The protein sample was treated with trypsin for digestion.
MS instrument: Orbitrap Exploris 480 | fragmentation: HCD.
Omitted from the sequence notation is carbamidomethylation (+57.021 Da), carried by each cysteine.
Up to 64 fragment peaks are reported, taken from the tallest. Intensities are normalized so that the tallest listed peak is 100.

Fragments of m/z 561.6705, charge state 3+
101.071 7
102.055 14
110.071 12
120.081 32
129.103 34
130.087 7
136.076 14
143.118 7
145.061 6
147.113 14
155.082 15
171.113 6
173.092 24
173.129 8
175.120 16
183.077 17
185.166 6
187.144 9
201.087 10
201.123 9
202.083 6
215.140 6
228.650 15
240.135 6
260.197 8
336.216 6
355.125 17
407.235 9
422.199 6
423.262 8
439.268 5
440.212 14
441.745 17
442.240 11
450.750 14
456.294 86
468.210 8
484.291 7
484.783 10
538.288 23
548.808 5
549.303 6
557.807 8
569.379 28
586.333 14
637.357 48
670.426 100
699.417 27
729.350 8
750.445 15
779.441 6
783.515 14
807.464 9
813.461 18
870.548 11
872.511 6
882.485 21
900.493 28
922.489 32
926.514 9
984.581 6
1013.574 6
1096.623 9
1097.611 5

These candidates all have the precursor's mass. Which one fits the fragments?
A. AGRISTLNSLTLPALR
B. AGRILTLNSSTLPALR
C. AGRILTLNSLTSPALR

A, which is AGRISTLNSLTLPALR. b and y ions that find a matching peak: 15 for A, 7 for B and 3 for C.

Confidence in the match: confident
Matched peaks: 670.426 (y6), 456.294 (y4), 569.379 (y5), 900.493 (b9), 699.417 (b7), 882.485 (b9-H2O), 813.461 (b8), 441.745 (b9-H2O++), 175.120 (y1), 228.650 (y4++), 450.750 (b9++), 586.333 (b6), 783.515 (y7), 442.240 (b9-NH3++), 870.548 (y8), 407.235 (b8++), 187.144 (int(TL-CO)), 1096.623 (b11-H2O), 201.123 (int(IS)), 173.129 (int(IS-CO)), 101.071 (a2), 549.303 (b11-NH3++), 215.140 (int(TL)), 1013.574 (b10), 984.581 (y9), 202.083 (int(NS)), 439.268 (y4-NH3), 548.808 (b11-H2O++)
Probably mixed in: EADGIVDYLK (2+), giving 147.113 (y1), 201.087 (b2), 260.197 (y2), 423.262 (y3), 538.288 (y4), 637.357 (y5), 750.445 (y6), 807.464 (y7), 922.489 (y8)